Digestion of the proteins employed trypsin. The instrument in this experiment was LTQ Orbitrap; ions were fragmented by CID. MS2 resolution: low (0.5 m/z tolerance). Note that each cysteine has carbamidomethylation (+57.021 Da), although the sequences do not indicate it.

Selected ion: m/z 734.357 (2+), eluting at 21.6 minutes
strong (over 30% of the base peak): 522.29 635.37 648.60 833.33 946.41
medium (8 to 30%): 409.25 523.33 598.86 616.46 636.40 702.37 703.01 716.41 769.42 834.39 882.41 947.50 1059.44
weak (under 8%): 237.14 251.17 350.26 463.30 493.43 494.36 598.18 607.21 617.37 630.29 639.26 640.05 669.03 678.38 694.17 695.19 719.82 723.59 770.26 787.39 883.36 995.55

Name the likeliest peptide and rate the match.
- GDVHIIPNEM[+15.9949]GNR - high, 99%

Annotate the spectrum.
409.25 = b4, 494.36 = a5, 522.29 = b5, 523.33 = b5 M+1, 598.86 = y10^2+, 635.37 = b6, 636.40 = b6 M+1, 648.60 = y11^2+, 833.33 = y7, 834.39 = y7 M+1, 946.41 = y8, 947.50 = y8 M+1, 1059.44 = y9